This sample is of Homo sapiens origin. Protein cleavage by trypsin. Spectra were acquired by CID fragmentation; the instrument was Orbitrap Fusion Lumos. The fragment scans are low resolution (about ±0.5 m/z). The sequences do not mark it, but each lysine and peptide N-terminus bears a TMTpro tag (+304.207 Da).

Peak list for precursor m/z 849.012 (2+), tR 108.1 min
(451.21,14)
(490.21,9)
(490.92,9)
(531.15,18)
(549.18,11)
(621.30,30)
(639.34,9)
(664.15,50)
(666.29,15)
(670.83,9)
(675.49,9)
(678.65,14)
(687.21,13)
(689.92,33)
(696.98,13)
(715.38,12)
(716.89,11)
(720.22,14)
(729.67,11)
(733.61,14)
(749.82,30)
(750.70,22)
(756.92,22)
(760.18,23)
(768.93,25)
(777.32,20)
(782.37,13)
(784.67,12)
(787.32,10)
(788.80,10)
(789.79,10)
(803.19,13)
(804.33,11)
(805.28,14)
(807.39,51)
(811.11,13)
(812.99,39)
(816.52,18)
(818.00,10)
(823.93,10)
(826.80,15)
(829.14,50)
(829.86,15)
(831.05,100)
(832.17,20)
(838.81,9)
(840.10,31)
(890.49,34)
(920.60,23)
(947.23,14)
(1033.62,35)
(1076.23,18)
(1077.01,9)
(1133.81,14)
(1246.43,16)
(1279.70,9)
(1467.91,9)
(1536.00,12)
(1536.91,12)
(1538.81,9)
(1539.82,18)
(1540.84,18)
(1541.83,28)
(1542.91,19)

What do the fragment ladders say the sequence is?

For the precursor at m/z 849.012 in charge state 2+, the neutral mass is 1696.009 Da.

With water plus a proton (19.018) as the starting point, the y ladder from the C-terminus reads:
y1 451.21: +432.19 = K(+304.21)
y3 621.30: +170.09 = perhaps A + V, or G + L/I (order unknown)
y ion 807.39: +186.09 = perhaps W, or A + D, or E + G, or S + V (order unknown)
y ion 920.60: +113.21 = L/I
y ion 1033.62: +113.02 = L/I
y ion 1279.70: +246.08 = perhaps D + M, or F + V, or M(+15.99) + V (order unknown)
Mass difference, last y ion to MH+: 417.32 = L/I with the terminal +304.21

b-ion series, N-terminus onward, starting at 1.007 (a proton):
b2 549.18: +548.17 = perhaps D + E, or F + P, or L/I + M, or M(+15.99) + P, after taking off the terminal +304.21 (order unknown)
b3 664.15: +114.97 = D
b4 777.32: +113.17 = L/I
b5 890.49: +113.17 = L/I
b ion 1246.43: +355.94 = residues left unassigned
Remainder from the last b ion to MH+ minus water: 432.58 = K(+304.21)

Between the cleavages of b 549.18 and y 1279.70, by the precursor mass: 130.86 = M

These steps get as far as LMDLL<gap 186.09><gap 170.09>K, leaving the gaps open. L is written for L/I.

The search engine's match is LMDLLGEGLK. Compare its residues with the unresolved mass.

186.09 Da is GE, whose residues add up to 186.064.
170.09 Da is GL, whose residues add up to 170.106.
The whole peptide comes to 1696.009 Da, against 1696.009 measured.

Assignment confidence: high
Peak annotations: [(451.21, "y1"), (531.15, "b2-H2O"), (549.18, "b2"), (621.30, "y3"), (664.15, "b3"), (777.32, "b4"), (807.39, "y5"), (840.10, "p-H2O^2"), (890.49, "b5"), (920.60, "y6"), (1033.62, "y7"), (1246.43, "b9"), (1279.70, "y9")]